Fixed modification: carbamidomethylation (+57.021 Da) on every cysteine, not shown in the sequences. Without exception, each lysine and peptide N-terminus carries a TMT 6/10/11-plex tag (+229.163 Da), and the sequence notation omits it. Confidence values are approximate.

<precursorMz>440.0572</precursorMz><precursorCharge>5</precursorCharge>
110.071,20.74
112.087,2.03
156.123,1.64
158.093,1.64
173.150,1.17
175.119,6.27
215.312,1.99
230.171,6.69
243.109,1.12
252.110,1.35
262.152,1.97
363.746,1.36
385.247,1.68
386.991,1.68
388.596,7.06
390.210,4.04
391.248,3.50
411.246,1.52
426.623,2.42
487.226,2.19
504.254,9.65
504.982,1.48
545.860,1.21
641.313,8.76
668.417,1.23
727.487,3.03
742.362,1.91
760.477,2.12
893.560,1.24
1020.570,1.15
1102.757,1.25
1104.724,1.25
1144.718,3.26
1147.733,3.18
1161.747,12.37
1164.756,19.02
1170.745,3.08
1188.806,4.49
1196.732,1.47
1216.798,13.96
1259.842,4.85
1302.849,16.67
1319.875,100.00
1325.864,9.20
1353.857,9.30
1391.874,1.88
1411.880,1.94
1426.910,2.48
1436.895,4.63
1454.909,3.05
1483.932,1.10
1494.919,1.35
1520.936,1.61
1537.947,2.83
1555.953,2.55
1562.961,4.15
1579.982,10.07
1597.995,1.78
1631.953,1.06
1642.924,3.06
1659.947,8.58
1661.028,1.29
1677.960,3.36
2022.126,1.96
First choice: AKSKNHTTHNQSR, probability 99%
Modified residues: only the fixed ones
Chemical formula: C84[13C]12H161N28[15N]3O27
Calculated mass: 2195.2492 Da
Precursor error: +0.2 ppm
Intensity explained: 34%
Protein: Large ribosomal subunit protein eL29 (RPL29, P47914)
Measured neutral mass: 2195.250 Da
Residues the ladder does not order: A1-K4
Annotation:
110.071 → imm H
1216.798 → b5
504.254 → y4
1353.857 → b6
1325.864 → a6
641.313 → y5
230.171 → cleaved tag
175.119 → y1
1436.895 → b7-18
1188.806 → a5
390.210 → y3
1454.909 → b7
727.487 → b3-18
1537.947 → b8-18
1555.953 → b8
1426.910 → a7
487.226 → y4-17
112.087 → imm R-17
262.152 → y2
742.362 → y6
158.093 → y1-17
1102.757 → b4

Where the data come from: Taxon: Homo sapiens. The sample: strain: iPSC line with NKX2-1 GFP and SFTPC tdTomato reporters; material: iPSC-derived alveolar epithelial type 2 cells; genotype: doxycycline-inducible KRAS G12D in AAVS1; extract: phosphopeptide enrichment; tmt mix: doxycycline vs vehicle. Enzymatic digestion was performed using trypsin. Acquisition was done on Q Exactive HF-X. Note that fragments of known charge are reported as if singly charged.